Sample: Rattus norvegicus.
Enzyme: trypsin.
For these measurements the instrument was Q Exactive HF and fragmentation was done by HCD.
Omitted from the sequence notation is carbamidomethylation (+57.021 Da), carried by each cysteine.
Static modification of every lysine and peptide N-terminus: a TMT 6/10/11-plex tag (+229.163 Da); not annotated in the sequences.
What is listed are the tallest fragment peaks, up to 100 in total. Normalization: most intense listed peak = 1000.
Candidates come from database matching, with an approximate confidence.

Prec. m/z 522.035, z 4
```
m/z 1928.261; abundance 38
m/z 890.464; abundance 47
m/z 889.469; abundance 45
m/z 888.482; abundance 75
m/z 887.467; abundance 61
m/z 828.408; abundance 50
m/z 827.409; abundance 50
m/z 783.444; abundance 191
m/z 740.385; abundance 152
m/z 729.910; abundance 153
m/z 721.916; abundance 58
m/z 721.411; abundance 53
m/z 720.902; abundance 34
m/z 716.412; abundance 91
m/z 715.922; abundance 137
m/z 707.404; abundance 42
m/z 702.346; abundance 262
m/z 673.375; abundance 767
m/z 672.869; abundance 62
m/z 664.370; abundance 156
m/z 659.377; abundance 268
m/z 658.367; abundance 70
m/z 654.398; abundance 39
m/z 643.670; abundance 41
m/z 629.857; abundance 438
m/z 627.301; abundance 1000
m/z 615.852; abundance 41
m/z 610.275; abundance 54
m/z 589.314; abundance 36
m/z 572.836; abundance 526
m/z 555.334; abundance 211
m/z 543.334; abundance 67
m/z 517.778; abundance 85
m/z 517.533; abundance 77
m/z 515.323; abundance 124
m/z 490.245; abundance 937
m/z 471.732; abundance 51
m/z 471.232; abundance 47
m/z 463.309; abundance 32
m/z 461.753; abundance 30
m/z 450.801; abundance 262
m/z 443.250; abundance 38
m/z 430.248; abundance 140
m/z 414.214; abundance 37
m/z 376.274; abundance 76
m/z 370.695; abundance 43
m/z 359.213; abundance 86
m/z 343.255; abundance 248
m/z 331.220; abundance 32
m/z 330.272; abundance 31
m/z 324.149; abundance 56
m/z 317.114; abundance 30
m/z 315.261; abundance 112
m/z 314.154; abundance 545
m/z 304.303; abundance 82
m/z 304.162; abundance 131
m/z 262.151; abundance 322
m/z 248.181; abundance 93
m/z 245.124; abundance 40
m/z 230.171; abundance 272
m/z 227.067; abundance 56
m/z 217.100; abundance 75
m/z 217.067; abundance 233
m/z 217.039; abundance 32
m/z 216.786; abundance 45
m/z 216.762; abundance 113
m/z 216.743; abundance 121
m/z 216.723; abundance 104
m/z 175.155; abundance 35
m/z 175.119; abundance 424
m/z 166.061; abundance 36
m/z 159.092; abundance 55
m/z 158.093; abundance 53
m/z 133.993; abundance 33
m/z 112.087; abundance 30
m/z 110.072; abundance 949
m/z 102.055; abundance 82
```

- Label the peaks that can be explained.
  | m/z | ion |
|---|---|
| 175.119 | y(1) +R |
| 304.162 | y(2) +E |
| 490.245 | y(3) +W |
| 627.301 | y(4) +H |
| 314.154 | y(4)^2 |
| 740.385 | y(5) +I |
| 370.695 | y(5)^2 |
| 827.409 | y(6) +S |
| 414.214 | y(6)^2 |
| 471.232 | y(7)^2 +N |
| 359.213 | b(1) +E |
| 430.248 | b(2) +A |
| 543.334 | b(3) +I |
| 450.801 | b(4)^2 +K |
| 515.323 | b(5)^2 +E |
| 572.836 | b(6)^2 +D |
| 629.857 | b(7)^2 +N |
| 673.375 | b(8)^2 +S |
| 729.910 | b(9)^2 +I |
| 158.093 | y(1)-NH3 |
| 610.275 | y(4)-NH3 |
| 664.370 | b(8)-H2O^2 |
| 720.902 | b(9)-H2O^2 |
| 721.411 | b(9)-NH3^2 |
| 331.220 | a(1) |
| 517.533 | precursor-H2O^4 |
| 517.778 | precursor-NH3^4 |
| 102.055 | imm(E) |
| 110.072 | imm(H) |
| 112.087 | imm(R-NH3) |
| 159.092 | imm(W) |
| 230.171 | intact tag |
| 471.732 | y(7)^2 iso1 |
| 721.916 | b(9)-NH3^2 iso1 |
| 828.408 | y(6) iso1 |

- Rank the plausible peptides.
    EAIKEDNSIHWER (prob. 99%)